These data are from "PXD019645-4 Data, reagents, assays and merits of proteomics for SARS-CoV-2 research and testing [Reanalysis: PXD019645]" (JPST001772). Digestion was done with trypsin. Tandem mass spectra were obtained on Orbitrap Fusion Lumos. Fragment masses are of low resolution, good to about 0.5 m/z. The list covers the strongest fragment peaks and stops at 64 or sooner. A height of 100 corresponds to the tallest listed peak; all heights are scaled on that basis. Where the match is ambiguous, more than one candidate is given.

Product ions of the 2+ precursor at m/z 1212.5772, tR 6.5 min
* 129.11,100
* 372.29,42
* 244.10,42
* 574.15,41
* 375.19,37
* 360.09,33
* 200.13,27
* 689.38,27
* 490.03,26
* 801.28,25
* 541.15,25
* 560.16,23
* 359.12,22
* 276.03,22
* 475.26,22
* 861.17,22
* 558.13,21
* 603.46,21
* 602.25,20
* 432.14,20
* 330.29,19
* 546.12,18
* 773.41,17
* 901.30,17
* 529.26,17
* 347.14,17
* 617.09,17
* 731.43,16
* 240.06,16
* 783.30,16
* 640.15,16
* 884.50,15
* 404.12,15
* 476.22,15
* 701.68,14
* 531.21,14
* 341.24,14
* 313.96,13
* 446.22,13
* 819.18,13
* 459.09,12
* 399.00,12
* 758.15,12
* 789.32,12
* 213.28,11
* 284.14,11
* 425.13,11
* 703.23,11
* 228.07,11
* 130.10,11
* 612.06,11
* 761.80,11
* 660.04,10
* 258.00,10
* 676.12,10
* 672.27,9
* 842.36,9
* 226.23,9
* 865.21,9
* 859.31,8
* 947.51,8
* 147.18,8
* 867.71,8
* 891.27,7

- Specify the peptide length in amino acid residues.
  It contains 22 residues.

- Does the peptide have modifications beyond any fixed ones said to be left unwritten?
  Yes, it bears carbamidomethylation on C3.

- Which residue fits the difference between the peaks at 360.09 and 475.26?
  The difference is 115.17, which corresponds to aspartate (D), residue mass 115.03.

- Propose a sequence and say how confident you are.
  AKC[+57.0215]DVDETVSSATLSEETEKPK
Conf.: firm, 99%

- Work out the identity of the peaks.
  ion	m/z
y1-H2O	129.11
y3	372.29
y2	244.10
b5	574.15
b3	360.09
b2	200.13
b6	689.38
b7-NH3	801.28
b4	475.26
y5	602.25
b8-H2O	901.30
y6	731.43
b6-NH3	672.27
y7-H2O	842.36
y8	947.51
y1	147.18
a8	891.27